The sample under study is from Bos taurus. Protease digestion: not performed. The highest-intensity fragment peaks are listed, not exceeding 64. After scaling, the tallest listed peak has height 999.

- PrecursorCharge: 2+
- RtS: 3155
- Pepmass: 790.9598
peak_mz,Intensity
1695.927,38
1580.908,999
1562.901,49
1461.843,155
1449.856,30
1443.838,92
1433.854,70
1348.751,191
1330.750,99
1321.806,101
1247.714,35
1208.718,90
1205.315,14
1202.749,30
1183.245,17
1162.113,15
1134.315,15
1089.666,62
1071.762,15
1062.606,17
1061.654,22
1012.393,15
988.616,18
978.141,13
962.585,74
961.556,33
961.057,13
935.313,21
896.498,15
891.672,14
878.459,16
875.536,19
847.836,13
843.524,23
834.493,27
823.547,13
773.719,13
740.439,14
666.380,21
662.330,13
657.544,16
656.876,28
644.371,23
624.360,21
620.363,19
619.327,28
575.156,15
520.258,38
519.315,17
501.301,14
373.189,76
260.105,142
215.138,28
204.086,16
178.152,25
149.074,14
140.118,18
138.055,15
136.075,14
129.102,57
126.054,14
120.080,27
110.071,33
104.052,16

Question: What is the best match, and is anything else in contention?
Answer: MQIFVKTLTGKTIT - 0.99

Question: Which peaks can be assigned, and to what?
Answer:
  1580.908 precursor
  1348.751 b12
  1461.843 b13
  260.105 b2
  1321.806 y12
  1330.750 b12-H2O
  1443.838 b13-H2O
  1208.718 y11
  373.189 b3
  962.585 y9
  1433.854 a13
  520.258 b4
  1247.714 b11
  961.556 b8
  1449.856 y13
  619.327 b5
  215.138 y2-H2O
  834.493 y8
  120.080 F immonium
  1061.654 y10
  624.360 b11²⁺
  666.380 b12-NH3²⁺
  620.363 y6
  1062.606 b9
  519.315 y5
  104.052 M immonium
  501.301 y5-H2O

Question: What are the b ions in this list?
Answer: b2, b3, b4, b5, b8, b9, b11, b12 and b13.

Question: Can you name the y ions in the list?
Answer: y5, y6, y8, y9, y10, y11, y12 and y13.